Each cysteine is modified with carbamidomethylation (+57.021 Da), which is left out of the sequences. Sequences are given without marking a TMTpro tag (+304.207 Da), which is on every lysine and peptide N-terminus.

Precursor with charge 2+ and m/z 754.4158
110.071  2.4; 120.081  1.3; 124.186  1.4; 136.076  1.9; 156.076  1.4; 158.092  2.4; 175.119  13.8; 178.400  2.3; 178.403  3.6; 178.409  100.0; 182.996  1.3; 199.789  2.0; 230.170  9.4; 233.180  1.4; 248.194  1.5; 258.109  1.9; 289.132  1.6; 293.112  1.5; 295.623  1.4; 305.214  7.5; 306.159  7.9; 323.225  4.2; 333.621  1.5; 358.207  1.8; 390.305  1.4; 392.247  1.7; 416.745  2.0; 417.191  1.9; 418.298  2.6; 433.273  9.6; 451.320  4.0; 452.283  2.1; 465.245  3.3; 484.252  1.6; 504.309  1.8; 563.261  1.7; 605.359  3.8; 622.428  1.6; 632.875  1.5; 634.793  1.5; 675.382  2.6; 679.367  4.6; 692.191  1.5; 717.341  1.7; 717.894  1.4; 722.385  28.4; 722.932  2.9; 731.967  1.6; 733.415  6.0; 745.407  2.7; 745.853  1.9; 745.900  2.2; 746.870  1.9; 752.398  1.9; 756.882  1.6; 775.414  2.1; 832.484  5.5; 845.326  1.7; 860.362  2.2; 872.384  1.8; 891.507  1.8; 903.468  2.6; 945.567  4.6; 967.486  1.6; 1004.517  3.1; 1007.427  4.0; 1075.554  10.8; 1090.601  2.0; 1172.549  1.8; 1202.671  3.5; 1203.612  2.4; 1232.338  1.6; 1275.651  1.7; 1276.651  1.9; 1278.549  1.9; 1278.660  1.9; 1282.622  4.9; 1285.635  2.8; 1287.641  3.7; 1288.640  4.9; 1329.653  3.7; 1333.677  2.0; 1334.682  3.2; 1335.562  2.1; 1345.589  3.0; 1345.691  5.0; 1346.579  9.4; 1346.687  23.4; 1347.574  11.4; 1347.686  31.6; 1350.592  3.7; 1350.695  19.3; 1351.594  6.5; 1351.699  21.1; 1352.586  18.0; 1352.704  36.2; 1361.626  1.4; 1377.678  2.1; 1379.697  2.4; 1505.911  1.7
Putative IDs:
1. QATQVLQEMR [very strong, 99%]
Mods: only the fixed ones
Theoretical neutral mass: 1506.8149 Da
Precursor error: +1.4 ppm
Explained intensity: 17%
Bond coverage: 8 of 9
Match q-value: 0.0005
Protein's organism: Homo sapiens
Order not shown by the fragments: Q7-E8
What each peak is:
* 175.12 = y1
* 306.16 = y2
* 563.26 = y4
* 775.41 = y6
* 903.47 = y7
* 1004.52 = y8
* 1075.55 = y9
* 433.27 = b1
* 504.31 = b2
* 605.36 = b3
* 733.42 = b4
* 832.48 = b5
* 945.57 = b6
* 1202.67 = b8
* 158.09 = y1-NH3
* 289.13 = y2-NH3
* 417.19 = y3-H2O
* 745.41 = precursor-H2O 2+
* 745.90 = precursor-NH3 2+
* 305.21 = cleaved tag

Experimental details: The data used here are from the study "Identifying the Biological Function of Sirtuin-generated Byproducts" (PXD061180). In terms of species, the sample is from Homo sapiens. Sample details: strain: HCT116; material: cell lysate; extract: soluble fraction after 48-58 °C heat gradient; multiplexed treatments: water control, O-acetyl-ADP-ribose, ADP-ribose, nicotinamide, NAD, AMP (1 mM each). Digestion protease: trypsin. Mass spectrometer: Orbitrap Fusion Lumos. Fragmentation method: HCD.